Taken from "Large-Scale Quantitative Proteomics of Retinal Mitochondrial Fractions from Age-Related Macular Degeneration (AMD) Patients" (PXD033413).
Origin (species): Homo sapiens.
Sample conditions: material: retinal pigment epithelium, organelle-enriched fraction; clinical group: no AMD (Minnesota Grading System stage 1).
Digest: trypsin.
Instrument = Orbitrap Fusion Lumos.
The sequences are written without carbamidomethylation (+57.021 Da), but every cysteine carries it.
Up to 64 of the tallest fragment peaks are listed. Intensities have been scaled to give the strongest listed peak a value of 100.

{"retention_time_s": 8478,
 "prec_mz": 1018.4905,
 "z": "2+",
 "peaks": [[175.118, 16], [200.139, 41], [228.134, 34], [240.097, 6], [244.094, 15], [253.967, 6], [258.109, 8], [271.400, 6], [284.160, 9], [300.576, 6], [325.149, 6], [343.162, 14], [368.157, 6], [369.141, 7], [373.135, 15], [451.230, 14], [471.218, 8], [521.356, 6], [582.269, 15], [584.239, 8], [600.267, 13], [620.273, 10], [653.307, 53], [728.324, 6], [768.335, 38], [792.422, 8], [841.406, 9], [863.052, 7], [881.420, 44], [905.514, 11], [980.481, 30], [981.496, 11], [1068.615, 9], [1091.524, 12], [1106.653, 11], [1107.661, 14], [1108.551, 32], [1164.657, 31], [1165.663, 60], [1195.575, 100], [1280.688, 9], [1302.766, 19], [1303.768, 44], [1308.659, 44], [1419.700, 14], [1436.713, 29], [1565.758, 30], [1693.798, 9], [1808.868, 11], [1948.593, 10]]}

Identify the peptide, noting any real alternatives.
1) NLDQEQLSQVLDAMFER, firm

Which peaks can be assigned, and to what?
y1 = 175.12, a2 = 200.14, b2 = 228.13, int QE-H2O = 240.10, int DQ = 244.09, int QE = 258.11, b3-H2O = 325.15, b3 = 343.16, int DQE = 373.14, y3 = 451.23, b4 = 471.22, y4 = 582.27, b5 = 600.27, y5 = 653.31, b6 = 728.32, y6 = 768.34, b7 = 841.41, y7 = 881.42, y8 = 980.48, y9-NH3 = 1091.52, y9 = 1108.55, y10 = 1195.58, y11 = 1308.66, y12-NH3 = 1419.70, y12 = 1436.71, y13 = 1565.76, y14 = 1693.80, y15 = 1808.87

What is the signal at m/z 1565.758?
m/z 1565.758, ion y13, the last 13 residues (EQLSQVLDAMFER), charge 1+.